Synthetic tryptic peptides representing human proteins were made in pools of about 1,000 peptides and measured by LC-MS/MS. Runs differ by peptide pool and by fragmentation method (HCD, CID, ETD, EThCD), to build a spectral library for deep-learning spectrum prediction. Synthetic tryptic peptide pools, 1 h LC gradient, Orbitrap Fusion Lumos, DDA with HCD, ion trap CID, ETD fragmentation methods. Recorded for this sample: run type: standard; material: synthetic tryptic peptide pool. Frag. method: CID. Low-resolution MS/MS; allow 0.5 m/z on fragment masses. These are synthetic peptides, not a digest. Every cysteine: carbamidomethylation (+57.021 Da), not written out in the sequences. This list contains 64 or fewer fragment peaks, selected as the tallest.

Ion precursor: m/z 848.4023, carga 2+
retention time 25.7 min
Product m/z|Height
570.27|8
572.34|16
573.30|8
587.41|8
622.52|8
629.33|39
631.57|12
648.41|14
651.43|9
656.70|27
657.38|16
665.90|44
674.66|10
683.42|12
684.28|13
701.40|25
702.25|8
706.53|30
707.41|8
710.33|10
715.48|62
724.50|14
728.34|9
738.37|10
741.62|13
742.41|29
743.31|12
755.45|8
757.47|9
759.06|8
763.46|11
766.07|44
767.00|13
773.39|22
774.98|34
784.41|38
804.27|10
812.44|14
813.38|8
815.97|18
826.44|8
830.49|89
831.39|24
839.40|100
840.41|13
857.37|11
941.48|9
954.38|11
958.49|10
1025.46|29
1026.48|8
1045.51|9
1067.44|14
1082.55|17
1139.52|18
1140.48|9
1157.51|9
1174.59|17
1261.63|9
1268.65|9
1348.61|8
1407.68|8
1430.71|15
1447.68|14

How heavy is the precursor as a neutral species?
It is 1694.790 Da, since (m/z − 1.00728) × 2 gives that value.

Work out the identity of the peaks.
651.43 y6 | 738.37 y7 +S | 784.41 y14²⁺ | 728.34 b6 | 857.37 b7 +E | 958.49 b8 +T | 1045.51 b9 +S | 1174.59 b10 +E | 1261.63 b11 +S | 1348.61 b12 +S | 1447.68 b13 +V | 774.98 b14²⁺ +T | 710.33 b6-H2O | 941.48 b8-NH3 | 1157.51 b10-NH3 | 1430.71 b13-NH3 | 587.41 a5

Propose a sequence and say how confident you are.
QGICRLETSESSVTE
Confidence: fairly confident, 90%